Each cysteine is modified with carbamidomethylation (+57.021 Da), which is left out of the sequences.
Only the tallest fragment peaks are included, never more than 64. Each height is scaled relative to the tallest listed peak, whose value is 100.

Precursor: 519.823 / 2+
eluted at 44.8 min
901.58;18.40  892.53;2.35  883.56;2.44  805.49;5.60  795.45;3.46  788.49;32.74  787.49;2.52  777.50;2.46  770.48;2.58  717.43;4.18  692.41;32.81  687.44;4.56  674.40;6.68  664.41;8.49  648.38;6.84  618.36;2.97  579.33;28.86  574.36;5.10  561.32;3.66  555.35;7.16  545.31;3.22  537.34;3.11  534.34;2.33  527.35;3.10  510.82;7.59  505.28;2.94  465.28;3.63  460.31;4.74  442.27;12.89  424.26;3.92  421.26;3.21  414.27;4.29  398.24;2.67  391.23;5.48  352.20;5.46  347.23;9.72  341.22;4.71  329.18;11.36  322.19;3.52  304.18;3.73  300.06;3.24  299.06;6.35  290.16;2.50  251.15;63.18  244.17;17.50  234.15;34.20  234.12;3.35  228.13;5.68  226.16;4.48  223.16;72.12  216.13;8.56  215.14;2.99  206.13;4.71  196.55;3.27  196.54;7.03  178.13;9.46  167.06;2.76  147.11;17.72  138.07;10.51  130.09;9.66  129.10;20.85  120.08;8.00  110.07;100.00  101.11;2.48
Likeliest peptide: HLTLNLLSK
Chance of being right: 99%
Modifications: none; Calculated mass: 1037.6233 Da; Intensity explained: 79%; Cleavages seen: 8 of 8; Measured neutral mass: 1037.631 Da; Order not shown by the fragments: none
Ion assignments: 101.11 [Imm-K]; 110.07 [Imm-H]; 129.10 [y1-18]; 130.09 [y1-17]; 147.11 [y1]; 215.14 [internal LT]; 216.13 [y2-18]; 223.16 [a2]; 228.13 [internal LN]; 234.15 [y2]; 251.15 [b2]; 329.18 [internal TLN]; 341.22 [internal LNL]; 347.23 [y3]; 352.20 [b3]; 442.27 [internal LTLN]; 460.31 [y4]; 465.28 [b4]; 510.82 [precursor-18^2+]; 561.32 [b5-18]; 574.36 [y5]; 579.33 [b5]; 664.41 [a6]; 674.40 [b6-18]; 687.44 [y6]; 692.41 [b6]; 770.48 [y7-18]; 777.50 [a7]; 787.49 [b7-18]; 788.49 [y7]; 805.49 [b7]; 883.56 [y8-18]; 892.53 [b8]; 901.58 [y8]
Further peaks fit a co-eluting peptide: HLAVLNFPK, 2+, precursor 519.81. Ions: 244.17 [y2]; 322.19 [b3]; 391.23 [y3]; 421.26 [b4]; 505.28 [y4]; 534.34 [b5]; 618.36 [y5]; 648.38 [b6]; 717.43 [y6]; 795.45 [b7]

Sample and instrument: This one is from Homo sapiens. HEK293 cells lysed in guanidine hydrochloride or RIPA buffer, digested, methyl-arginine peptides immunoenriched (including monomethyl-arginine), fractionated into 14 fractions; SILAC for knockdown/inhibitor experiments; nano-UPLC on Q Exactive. The peptides come from proteins digested with trypsin. Fragmentation was done with HCD.